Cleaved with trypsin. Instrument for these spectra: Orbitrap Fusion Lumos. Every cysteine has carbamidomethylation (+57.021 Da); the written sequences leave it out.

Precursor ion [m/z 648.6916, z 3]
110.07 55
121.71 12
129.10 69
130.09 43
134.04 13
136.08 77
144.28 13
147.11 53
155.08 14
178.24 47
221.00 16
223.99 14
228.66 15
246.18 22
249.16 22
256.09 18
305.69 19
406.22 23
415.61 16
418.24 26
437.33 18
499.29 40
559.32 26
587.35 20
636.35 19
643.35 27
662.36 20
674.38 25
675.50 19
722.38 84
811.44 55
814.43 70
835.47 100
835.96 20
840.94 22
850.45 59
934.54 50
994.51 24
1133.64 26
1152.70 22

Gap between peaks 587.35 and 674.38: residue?
That is a gap of 87.03, so it matches serine (S) (residue mass 87.03).

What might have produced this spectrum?
RSTITYLVQAHSVNGAVK
Posterior probability: 99%

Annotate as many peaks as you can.
110.07 (immonium H) | 129.10 (y_1-H2O) | 130.09 (y_1-NH3) | 136.08 (immonium Y) | 147.11 (y_1) | 246.18 (y_2) | 406.22 (y_8++) | 418.24 (b_7++) | 559.32 (b_5) | 587.35 (y_6) | 674.38 (y_7) | 722.38 (b_6) | 811.44 (y_8) | 814.43 (b_15++) | 835.47 (b_7) | 840.94 (b_16-H2O++) | 934.54 (b_8) | 1133.64 (b_10)

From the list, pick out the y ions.
y1, y2, y6, y7 and y8.

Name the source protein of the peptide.
Phage tail protein (CTM62_02710, A0A2D3L582), residues 100 to 117 (shared; other genes: 7).